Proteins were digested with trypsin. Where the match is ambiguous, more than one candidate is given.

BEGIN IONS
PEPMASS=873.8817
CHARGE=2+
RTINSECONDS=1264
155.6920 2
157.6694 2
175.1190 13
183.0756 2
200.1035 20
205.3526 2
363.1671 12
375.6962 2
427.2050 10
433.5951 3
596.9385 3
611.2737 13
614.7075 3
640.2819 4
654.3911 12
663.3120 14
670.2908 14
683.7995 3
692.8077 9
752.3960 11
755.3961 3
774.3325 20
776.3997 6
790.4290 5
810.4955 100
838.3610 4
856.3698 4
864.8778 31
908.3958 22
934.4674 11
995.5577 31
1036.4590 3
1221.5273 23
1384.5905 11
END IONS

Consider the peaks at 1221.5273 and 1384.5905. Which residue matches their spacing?
Subtraction gives 163.0632, which matches the residue mass of tyrosine (Y) (163.0633).

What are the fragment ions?
175.1190 y1, 427.2050 y3, 670.2908 y6, 908.3958 y8, 1036.4590 y9, 1221.5273 y11, 611.2737 y11²⁺, 1384.5905 y12, 692.8077 y12²⁺, 774.3325 y13²⁺, 838.3610 y14²⁺, 200.1035 b2, 363.1671 b3, 683.7995 y12-H2O²⁺, 183.0756 b2-NH3, 864.8778 parent-H2O²⁺

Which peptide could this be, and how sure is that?
  AQYYGQQHTGGEHDR | 99%

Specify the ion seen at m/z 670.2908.
The m/z 670.2908 peak is y6, meaning the last 6 residues (GGEHDR), charge 1+.

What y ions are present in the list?
y1, y3, y6, y8, y9, y11, y12, y13 and y14.

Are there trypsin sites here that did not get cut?
Zero.